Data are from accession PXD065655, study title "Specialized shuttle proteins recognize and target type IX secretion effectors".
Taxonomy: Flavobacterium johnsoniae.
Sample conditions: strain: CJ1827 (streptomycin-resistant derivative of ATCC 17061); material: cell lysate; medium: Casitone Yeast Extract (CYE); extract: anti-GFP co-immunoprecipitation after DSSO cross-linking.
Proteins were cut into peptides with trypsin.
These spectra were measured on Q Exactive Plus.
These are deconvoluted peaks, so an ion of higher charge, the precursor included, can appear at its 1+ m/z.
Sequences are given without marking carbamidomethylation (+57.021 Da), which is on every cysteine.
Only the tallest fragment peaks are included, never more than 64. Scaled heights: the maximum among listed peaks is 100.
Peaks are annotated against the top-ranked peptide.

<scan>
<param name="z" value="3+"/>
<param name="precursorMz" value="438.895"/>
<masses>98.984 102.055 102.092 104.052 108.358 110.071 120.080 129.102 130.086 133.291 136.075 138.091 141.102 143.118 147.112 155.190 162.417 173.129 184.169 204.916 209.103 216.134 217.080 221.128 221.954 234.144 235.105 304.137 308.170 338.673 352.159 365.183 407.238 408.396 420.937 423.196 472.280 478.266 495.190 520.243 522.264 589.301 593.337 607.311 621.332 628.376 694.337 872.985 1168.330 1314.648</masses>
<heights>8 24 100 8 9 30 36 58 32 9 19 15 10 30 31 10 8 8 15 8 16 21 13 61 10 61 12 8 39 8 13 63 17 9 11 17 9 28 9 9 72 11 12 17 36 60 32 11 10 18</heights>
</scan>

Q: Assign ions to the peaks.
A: 147.11 = y1 | 234.14 = y2 | 365.18 = y3 | 478.27 = y4 | 607.31 = y5 | 694.34 = y6 | 308.17 = b3 | 407.24 = b4 | 522.26 = b5 | 621.33 = b6 | 129.10 = y1-H2O | 130.09 = y1-NH3 | 216.13 = y2-H2O | 589.30 = y5-H2O | 143.12 = a2 | 593.34 = a6 | 209.10 = int AH | 217.08 = int SE | 352.16 = int HVD | 423.20 = int AHVD | 102.06 = imm E | 104.05 = imm M | 110.07 = imm H

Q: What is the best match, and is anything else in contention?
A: VAHVDVSEIMSK (very strong)

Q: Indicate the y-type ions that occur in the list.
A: y1, y2, y3, y4, y5 and y6.

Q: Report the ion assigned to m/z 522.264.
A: m/z 522.264 is assigned as b5, that is, the first 5 residues (VAHVD), charge 1+.

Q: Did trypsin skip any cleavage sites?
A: It has none.